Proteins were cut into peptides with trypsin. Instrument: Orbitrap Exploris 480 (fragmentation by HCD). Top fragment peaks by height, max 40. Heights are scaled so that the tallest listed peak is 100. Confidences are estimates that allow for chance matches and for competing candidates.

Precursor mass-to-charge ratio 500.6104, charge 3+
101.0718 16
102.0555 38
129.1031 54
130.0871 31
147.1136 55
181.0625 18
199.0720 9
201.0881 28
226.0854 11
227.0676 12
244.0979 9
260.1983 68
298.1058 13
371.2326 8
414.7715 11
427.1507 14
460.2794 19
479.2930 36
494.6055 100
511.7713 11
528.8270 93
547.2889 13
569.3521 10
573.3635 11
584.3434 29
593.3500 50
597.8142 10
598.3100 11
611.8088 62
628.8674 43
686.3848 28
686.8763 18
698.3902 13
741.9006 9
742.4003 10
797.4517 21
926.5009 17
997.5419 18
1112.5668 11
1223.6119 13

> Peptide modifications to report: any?
No.

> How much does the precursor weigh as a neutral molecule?
Neutral mass = 3 × (m/z − 1.00728) = 1498.809 Da.

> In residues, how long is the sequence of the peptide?
The peptide is 13 residues long.

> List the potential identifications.
QDAEVERVLAELK - 99%

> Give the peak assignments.
mz,ion
101.0718,a1
102.0555,imm. E
129.1031,y1-H2O
130.0871,y1-NH3
147.1136,y1
201.0881,internal-AE
226.0854,b2-H2O
227.0676,b2-NH3
260.1983,y2
298.1058,b3-NH3
371.2326,y3-H2O
414.7715,y7^2
427.1507,b4-NH3
460.2794,y4
479.2930,y8^2
494.6055,parent-H2O^3
511.7713,b9-H2O^2
528.8270,y9^2
547.2889,b10-H2O^2
573.3635,y5
584.3434,y10-H2O^2
593.3500,y10^2
611.8088,b11-H2O^2
628.8674,y11^2
686.3848,y12^2

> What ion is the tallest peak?
m/z 494.6055 is labelled parent-H2O^3, which refers to the whole peptide after loss of water.

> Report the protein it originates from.
Translation initiation factor IF-2 (infB, A0A1M6B4N7, Desulfofundulus thermosubterraneus), residues 39 to 51.